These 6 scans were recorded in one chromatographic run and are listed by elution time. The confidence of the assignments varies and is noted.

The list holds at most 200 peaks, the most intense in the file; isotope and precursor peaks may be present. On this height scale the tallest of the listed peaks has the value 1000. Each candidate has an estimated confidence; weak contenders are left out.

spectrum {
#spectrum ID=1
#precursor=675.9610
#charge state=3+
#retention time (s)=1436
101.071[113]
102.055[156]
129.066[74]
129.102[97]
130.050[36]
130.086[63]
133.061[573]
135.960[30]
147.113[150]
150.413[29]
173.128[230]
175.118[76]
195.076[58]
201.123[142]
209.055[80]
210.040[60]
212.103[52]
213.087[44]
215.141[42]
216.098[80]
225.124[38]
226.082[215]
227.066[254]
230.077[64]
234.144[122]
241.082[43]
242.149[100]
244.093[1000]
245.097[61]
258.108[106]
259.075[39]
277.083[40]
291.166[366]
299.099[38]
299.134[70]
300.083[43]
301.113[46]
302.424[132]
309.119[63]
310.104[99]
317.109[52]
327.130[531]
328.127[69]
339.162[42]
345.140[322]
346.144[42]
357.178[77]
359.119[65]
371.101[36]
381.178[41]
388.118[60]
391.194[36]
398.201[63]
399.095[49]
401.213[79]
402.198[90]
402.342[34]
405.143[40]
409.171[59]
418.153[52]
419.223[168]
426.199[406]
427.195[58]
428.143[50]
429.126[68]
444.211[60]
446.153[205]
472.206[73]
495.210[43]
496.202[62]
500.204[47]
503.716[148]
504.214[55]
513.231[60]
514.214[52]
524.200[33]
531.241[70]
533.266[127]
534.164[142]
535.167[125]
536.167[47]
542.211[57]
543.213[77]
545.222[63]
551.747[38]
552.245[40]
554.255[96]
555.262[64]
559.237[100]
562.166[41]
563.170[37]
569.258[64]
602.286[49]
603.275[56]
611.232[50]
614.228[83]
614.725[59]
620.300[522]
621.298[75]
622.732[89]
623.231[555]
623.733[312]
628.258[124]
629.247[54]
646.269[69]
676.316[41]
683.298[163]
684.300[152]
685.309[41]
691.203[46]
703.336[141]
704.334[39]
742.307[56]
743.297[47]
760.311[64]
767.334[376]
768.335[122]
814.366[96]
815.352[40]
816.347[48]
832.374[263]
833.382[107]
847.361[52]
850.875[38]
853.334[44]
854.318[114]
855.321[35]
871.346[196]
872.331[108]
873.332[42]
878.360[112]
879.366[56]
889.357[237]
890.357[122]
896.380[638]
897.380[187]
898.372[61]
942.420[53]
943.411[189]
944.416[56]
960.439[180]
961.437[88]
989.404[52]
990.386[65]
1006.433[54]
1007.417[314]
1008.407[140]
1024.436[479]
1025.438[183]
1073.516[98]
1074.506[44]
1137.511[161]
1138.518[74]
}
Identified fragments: 147.113 is y(1) +K, 234.144 is y(2) +S, 291.166 is y(3) +G, 419.223 is y(4) +Q, 533.266 is y(5) +N, 620.300 is y(6) +S, 767.334 is y(7) +M(ox), 896.380 is y(8) +E, 1024.436 is y(9) +Q, 1137.511 is y(10) +L, 569.258 is y(10)(2+), 244.093 is b(2) +DQ, 345.140 is b(3) +T, 444.211 is b(4) +V, 531.241 is b(5) +S, 646.269 is b(6) +D, 760.311 is b(7) +N, 889.357 is b(8) +E, 129.102 is y(1)-H2O, 130.086 is y(1)-NH3, 401.213 is y(4)-H2O, 402.198 is y(4)-NH3, 602.286 is y(6)-H2O, 603.275 is y(6)-NH3, 703.336 is y(7)-CH4SO, 878.360 is y(8)-H2O, 960.439 is y(9)-CH4SO, 1006.433 is y(9)-H2O, 1007.417 is y(9)-NH3, 503.716 is y(9)-H2O(2+), 1073.516 is y(10)-CH4SO, 832.374 is y(15)-H2O(2+), 226.082 is b(2)-H2O, 227.066 is b(2)-NH3, 327.130 is b(3)-H2O, 426.199 is b(4)-H2O, 513.231 is b(5)-H2O, 514.214 is b(5)-NH3, 628.258 is b(6)-H2O, 629.247 is b(6)-NH3, 742.307 is b(7)-H2O, 871.346 is b(8)-H2O, 872.331 is b(8)-NH3, 216.098 is a(2), 173.128 is internal TV-CO, 201.123 is internal TV, 230.077 is internal DN, 242.149 is internal LQ, 258.108 is internal QE, 259.075 is internal EM(ox)-H2O, 277.083 is internal EM(ox), 299.099 is internal SDN-H2O, 317.109 is internal SDN, 357.178 is internal NEL, 359.119 is internal DNE, 405.143 is internal QEM(ox), 446.153 is internal SDNE, 472.206 is internal DNEL, 101.071 is Imm-Q, 102.055 is Imm-E, 245.097 is b(2) M+1, 346.144 is b(3) M+1, 504.214 is y(9)-H2O(2+) M+1, 704.334 is y(7)-CH4SO M+1, 768.335 is y(7) M+1, 873.332 is b(8)-NH3 M+1, 879.366 is y(8)-H2O M+1, 890.357 is b(8) M+1, 897.380 is y(8) M+1, 961.437 is y(9)-CH4SO M+1, 1025.438 is y(9) M+1, 1138.518 is y(10) M+1
Best candidate: DQTVSDNELQEM(ox)SNQGSK
Match confidence: 99%
Alternatives: none found

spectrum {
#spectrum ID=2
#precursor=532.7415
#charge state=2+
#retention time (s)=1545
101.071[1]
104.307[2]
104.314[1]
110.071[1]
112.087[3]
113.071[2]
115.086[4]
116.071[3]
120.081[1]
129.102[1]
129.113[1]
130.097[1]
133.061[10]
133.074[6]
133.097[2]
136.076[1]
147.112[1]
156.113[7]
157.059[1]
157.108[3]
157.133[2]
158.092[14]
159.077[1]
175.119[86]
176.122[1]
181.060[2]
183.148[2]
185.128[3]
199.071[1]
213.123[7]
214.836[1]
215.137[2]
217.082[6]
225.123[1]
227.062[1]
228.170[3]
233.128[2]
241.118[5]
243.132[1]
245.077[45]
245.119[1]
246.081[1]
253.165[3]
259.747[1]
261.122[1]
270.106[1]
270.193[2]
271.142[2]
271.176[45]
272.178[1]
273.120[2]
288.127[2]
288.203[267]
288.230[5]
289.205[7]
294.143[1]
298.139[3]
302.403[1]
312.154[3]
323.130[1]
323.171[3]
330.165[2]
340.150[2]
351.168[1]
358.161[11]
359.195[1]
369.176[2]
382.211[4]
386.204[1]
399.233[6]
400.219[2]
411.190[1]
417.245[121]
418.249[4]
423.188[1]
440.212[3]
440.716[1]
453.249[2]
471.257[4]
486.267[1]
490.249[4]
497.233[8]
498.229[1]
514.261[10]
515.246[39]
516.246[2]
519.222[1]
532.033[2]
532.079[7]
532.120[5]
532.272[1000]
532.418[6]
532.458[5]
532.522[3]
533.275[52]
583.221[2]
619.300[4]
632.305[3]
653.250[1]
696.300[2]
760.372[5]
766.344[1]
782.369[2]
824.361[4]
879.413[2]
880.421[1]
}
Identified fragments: nothing assigned
Best candidate: unknown

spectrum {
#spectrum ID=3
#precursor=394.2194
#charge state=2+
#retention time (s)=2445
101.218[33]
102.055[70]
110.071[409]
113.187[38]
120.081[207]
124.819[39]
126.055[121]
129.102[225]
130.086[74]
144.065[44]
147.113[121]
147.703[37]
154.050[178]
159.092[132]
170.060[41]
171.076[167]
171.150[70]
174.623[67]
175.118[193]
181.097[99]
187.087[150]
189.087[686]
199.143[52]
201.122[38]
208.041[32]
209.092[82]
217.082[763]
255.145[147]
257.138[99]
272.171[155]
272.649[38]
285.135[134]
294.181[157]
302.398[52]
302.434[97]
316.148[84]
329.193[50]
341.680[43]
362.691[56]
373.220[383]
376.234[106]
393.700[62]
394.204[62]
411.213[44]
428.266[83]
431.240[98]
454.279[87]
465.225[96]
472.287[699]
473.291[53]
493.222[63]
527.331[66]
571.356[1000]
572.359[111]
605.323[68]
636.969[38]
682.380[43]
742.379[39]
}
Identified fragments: 175.118 is y(1) +R, 272.171 is y(2) +P, 373.220 is y(3) +T, 472.287 is y(4) +V, 571.356 is y(5) +V, 217.082 is b(2) +SE, 316.148 is b(3) +V, 255.145 is y(2)-NH3, 454.279 is y(4)-H2O, 189.087 is a(2), 171.150 is internal VV-CO, 199.143 is internal VV, 201.122 is internal VT, 102.055 is Imm-E, 473.291 is y(4) M+1, 572.359 is y(5) M+1
Best candidate: SEVVTPR
Match confidence: 98%
Alternatives: none found

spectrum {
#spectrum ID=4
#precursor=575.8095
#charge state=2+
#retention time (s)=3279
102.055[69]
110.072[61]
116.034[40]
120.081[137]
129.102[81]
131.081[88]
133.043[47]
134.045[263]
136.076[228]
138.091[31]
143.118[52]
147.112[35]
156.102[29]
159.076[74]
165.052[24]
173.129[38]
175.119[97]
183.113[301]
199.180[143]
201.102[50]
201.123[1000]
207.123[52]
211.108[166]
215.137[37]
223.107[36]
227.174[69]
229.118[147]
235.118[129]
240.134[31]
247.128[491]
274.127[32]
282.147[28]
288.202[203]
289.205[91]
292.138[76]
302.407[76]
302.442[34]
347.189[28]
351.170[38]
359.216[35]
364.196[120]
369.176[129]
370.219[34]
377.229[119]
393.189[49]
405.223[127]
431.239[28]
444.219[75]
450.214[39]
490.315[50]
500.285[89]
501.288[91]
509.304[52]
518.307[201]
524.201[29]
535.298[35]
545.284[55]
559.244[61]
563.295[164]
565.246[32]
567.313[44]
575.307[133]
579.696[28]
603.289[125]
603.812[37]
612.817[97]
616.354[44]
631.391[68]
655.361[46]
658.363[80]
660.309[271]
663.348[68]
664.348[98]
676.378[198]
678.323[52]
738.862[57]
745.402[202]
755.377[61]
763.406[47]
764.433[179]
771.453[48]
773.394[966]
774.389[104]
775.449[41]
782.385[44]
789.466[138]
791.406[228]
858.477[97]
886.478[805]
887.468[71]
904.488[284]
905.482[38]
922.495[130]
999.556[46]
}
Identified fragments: 134.045 is y(1) +D, 247.128 is y(2) +L, 764.433 is y(7), 922.495 is y(9) +GT, 229.118 is b(2) +EV, 678.323 is b(7), 791.406 is b(8) +I, 904.488 is b(9) +I, 116.034 is y(1)-H2O, 211.108 is b(2)-H2O, 369.176 is b(4)-H2O, 603.289 is b(6)-H2O, 660.309 is b(7)-H2O, 773.394 is b(8)-H2O, 886.478 is b(9)-H2O, 999.556 is b(10)-H2O, 500.285 is b(10)-H2O(2+), 102.055 is a(1), 201.123 is a(2), 763.406 is a(8), 131.081 is internal GT-CO, 159.076 is internal GT, 199.180 is internal II-CO, 207.123 is internal PH-CO, 227.174 is internal II, 235.118 is internal PH, 292.138 is internal PHG, 393.189 is internal GTPH, 405.223 is internal PHGI, 518.307 is internal PHGII, 631.391 is internal PHGIIL, 110.072 is Imm-H
Best candidate: EVGTPHGIILD
Match confidence: 99%
Alternatives: none found

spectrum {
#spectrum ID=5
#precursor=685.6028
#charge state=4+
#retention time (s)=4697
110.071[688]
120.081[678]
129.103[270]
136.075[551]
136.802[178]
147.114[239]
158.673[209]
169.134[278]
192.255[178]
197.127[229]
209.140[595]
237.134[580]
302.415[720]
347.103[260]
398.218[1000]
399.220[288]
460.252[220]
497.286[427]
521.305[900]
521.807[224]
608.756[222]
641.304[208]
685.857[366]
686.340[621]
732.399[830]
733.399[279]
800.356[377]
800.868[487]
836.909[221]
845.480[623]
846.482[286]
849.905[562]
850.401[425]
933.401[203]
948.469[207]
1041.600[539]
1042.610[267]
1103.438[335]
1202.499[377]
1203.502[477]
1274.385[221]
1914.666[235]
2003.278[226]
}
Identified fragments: 147.114 is y(1) +K, 460.252 is y(4) +GQQ, 732.399 is y(6) +SK(cam), 845.480 is y(7) +I, 1041.600 is y(9) +PV, 521.305 is y(9)(2+), 398.218 is b(3) +FLH, 497.286 is b(4) +V, 800.356 is b(14)(2+), 849.905 is b(15)(2+) +V, 129.103 is y(1)-H2O, 169.134 is internal VP-CO, 197.127 is internal VP, 209.140 is internal HV-CO, 237.134 is internal HV, 110.071 is Imm-H, 120.081 is Imm-F, 399.220 is b(3) M+1, 521.807 is y(9)(2+) M+1, 733.399 is y(6) M+1, 846.482 is y(7) M+1, 850.401 is b(15)(2+) M+1, 1042.610 is y(9) M+1
Best candidate: FLHVPDTFEGHFDGVPVISK(cam)GQQK
Match confidence: 40%
Alternatives: none found

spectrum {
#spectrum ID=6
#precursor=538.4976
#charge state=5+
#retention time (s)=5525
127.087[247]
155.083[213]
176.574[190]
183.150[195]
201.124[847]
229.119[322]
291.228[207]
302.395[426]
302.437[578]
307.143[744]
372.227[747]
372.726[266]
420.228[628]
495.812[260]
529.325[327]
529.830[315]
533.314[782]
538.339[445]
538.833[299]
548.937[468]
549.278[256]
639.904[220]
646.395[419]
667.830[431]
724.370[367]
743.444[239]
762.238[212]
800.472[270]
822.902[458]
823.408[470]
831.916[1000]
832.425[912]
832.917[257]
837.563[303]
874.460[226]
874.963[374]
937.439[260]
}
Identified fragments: nothing assigned
Best candidate: unknown

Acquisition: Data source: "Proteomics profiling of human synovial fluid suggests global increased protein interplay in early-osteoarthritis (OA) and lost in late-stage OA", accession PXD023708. The analysed material came from Homo sapiens. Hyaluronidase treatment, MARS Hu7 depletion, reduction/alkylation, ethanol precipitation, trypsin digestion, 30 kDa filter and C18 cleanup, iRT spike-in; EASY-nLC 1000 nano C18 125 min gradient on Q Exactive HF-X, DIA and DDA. Sample details: material: synovial fluid; clinical group: knee osteoarthritis. The sample was digested using trypsin. The mass spectrometer used was Q Exactive HF-X, with HCD as the fragmentation method.